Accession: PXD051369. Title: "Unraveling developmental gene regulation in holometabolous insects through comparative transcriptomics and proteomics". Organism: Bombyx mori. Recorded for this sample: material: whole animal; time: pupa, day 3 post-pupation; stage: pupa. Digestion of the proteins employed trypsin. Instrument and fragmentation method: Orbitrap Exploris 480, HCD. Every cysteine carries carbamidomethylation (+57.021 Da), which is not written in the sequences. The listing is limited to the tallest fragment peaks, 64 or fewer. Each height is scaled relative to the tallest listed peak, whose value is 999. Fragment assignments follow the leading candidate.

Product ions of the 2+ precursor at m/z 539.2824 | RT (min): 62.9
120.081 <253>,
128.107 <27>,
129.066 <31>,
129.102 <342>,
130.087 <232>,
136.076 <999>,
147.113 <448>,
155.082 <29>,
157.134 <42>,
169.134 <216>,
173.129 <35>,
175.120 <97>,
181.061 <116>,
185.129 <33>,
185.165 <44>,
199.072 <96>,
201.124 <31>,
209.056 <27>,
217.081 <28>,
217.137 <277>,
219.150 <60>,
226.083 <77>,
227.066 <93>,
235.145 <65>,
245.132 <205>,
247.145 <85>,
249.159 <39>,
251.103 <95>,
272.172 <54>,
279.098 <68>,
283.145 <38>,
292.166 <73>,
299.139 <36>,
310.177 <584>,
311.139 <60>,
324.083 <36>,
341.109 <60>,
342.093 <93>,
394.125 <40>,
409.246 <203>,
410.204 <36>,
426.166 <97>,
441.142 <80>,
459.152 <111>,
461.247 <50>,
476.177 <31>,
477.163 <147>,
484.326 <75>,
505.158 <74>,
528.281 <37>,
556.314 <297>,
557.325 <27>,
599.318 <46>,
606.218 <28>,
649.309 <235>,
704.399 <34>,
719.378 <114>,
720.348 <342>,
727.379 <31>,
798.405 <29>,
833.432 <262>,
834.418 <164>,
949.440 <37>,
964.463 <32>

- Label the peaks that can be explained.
  175.120: y1
217.137: a2
245.132: b2
461.247: y4
649.309: y6
720.348: y7
833.432: y8
964.463: y9

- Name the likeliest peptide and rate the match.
    LMIAGMASQR	0.99

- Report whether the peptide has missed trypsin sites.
  No.

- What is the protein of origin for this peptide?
  Uncharacterized protein (A0A8R2AN47), residues 316 to 325.